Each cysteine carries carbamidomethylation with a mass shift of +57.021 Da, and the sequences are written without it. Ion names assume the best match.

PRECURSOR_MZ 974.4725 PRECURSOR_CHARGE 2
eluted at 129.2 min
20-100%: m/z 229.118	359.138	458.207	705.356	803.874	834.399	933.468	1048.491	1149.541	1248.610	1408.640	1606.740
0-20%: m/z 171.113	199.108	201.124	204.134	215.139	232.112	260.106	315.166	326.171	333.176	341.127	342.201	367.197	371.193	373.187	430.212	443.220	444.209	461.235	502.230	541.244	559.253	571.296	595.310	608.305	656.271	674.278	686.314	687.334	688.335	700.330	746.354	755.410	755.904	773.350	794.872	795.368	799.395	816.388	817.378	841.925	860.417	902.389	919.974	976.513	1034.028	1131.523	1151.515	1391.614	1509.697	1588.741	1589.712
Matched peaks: 204.134 (y2+); 333.176 (y3+); 461.235 (y4+); 608.305 (y5+); 705.356 (y6+); 834.399 (y7+); 933.468 (y8+); 1048.491 (y9+); 1149.541 (y10+); 1248.610 (y11+); 1408.640 (y12+); 1509.697 (y13+); 1606.740 (y14+); 803.874 (y14++); 860.417 (y15++); 229.118 (b2+); 342.201 (b3+); 700.330 (b6+); 799.395 (b7+); 315.166 (y3-H2O+); 443.220 (y4-H2O+); 444.209 (y4-NH3+); 688.335 (y6-NH3+); 816.388 (y7-H2O+); 817.378 (y7-NH3+); 1131.523 (y10-H2O+); 1391.614 (y12-NH3+); 1588.741 (y14-H2O+); 1589.712 (y14-NH3+); 794.872 (y14-H2O++); 795.368 (y14-NH3++); 201.124 (a2+); 171.113 (PT-CO internal); 199.108 (PT internal); 232.112 (CV-CO internal); 260.106 (CV internal); 326.171 (DIP internal); 341.127 (PTC-H2O internal); 359.138 (PTC internal); 373.187 (PFQ internal); 458.207 (PTCV internal); 502.230 (EPFQ internal); 559.253 (PTCVT internal); 674.278 (PTCVTD internal)
Sequences that fit:
#1 IDIPTCVTDVEPFQEGK (99%)
Calculated mass: 1946.9295 Da
Precursor mass error: +0.5 ppm
Cleavages seen: 14 of 16
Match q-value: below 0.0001
Neutral mass: 1946.930 Da
Residues whose order the peaks leave open: I1-D2, G16-K17

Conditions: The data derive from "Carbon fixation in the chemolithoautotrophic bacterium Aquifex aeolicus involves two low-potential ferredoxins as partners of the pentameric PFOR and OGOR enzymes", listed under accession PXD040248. Organism: Aquifex aeolicus. Sample conditions: strain: VF5; material: cells; medium: SME mineral medium with H2/CO2 and thiosulfate; time: late exponential phase; extract: soluble fraction. Protease for the digest: trypsin. MS/MS on Q Exactive, fragmentation by HCD.